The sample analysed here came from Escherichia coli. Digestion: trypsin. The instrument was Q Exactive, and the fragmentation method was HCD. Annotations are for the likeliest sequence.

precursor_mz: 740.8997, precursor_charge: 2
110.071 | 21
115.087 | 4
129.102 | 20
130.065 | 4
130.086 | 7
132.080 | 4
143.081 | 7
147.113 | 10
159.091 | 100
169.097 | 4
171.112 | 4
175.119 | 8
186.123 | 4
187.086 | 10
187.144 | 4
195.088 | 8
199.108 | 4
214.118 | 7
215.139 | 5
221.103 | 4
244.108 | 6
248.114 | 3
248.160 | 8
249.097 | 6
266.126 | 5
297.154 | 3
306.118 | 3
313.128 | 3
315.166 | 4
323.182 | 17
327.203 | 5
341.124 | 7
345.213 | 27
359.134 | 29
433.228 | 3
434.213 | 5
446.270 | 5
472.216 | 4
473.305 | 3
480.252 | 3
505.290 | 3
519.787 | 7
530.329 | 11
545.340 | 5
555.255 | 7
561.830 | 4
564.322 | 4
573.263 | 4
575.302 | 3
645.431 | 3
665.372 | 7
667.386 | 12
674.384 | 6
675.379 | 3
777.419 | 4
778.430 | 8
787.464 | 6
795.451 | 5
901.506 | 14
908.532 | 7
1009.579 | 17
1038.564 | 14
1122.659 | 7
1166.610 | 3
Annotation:
| m/z | ion |
|---|---|
| 147.11 | y_1 |
| 248.16 | y_2 |
| 345.21 | y_3 |
| 473.31 | y_4 |
| 530.33 | y_5 |
| 667.39 | y_6 |
| 795.45 | y_7 |
| 908.53 | y_8 |
| 1009.58 | y_9 |
| 505.29 | y_9^2 |
| 1122.66 | y_10 |
| 561.83 | y_10^2 |
| 359.13 | b_3 |
| 472.22 | b_4 |
| 573.26 | b_5 |
| 129.10 | y_1-18 |
| 130.09 | y_1-17 |
| 327.20 | y_3-18 |
| 778.43 | y_7-17 |
| 674.38 | y_12-18^2 |
| 341.12 | b_3-18 |
| 555.26 | b_5-18 |
| 171.11 | int(PT-28) |
| 186.12 | int(GK) |
| 187.14 | int(LT-28) |
| 195.09 | int(HG) |
| 199.11 | int(PT) |
| 215.14 | int(LT) |
| 244.11 | int(GW) |
| 266.13 | int(QH) |
| 323.18 | int(HGK) |
| 480.25 | int(TIQH) |
| 110.07 | imm. H |
| 159.09 | imm. W |
Top hit: DGWLTIQHGKPTK 0.99
Elemental formula: C67H105N19O19
Mass error: +1.0 ppm
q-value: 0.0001
Protein: Fatty acid metabolism regulator protein (fadR, P0A8V8)
Residues: 58-70
Species: Escherichia coli
Precursor neutral mass: 1479.785 Da
Residues the ladder does not order: D1-W3